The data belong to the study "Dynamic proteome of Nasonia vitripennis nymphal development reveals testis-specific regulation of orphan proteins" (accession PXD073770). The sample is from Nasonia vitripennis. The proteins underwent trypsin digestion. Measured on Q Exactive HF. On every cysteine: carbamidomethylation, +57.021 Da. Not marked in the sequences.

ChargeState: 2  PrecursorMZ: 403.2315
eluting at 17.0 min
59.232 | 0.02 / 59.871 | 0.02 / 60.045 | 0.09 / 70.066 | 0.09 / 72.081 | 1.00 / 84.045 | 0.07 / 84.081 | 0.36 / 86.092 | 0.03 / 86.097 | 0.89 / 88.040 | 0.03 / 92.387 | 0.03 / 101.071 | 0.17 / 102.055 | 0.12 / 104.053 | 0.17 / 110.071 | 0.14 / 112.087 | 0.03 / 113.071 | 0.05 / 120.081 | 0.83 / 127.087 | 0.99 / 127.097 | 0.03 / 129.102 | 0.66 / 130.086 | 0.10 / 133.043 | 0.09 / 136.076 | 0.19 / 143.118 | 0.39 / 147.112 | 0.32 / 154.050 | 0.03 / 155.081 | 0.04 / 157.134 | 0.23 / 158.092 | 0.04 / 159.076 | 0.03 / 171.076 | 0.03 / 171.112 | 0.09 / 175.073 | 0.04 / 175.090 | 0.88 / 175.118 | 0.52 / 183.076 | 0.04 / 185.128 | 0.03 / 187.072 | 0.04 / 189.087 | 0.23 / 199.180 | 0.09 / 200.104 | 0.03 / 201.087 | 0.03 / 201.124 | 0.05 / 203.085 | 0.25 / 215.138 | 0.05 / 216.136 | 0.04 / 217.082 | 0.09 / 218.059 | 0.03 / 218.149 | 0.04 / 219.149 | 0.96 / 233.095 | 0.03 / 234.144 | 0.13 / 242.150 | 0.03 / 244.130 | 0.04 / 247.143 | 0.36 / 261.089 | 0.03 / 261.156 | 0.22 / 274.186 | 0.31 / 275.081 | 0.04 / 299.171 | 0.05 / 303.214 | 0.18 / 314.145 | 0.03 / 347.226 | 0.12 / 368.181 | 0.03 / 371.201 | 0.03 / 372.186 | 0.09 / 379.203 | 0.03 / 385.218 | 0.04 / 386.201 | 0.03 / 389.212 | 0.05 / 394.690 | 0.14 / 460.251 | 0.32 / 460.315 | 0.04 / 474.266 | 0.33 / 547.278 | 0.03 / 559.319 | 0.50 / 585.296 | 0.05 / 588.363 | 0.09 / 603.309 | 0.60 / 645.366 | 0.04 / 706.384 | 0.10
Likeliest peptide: VFVAQNK [high, 99%]
Modified residues: none
Calculated mass: 804.4494 Da
Precursor mass error: -1.2 ppm
Explained intensity: 42%
Bond coverage: 6 of 6
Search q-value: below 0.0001
Order taken from the database: none
Assigned peaks: 72.081 -> V immonium | 84.045 -> Q-NH3 immonium | 84.081 -> K-NH3 immonium | 101.071 -> Q immonium | 120.081 -> F immonium | 129.102 -> y1-H2O | 130.086 -> y1-NH3 | 147.112 -> y1 | 219.149 -> a2 | 244.130 -> y2-NH3 | 247.143 -> b2 | 261.156 -> y2 | 299.171 -> int VAQ | 314.145 -> int AQN | 371.201 -> y3-H2O | 372.186 -> y3-NH3 | 389.212 -> y3 | 460.251 -> y4 | 559.319 -> y5 | 706.384 -> y6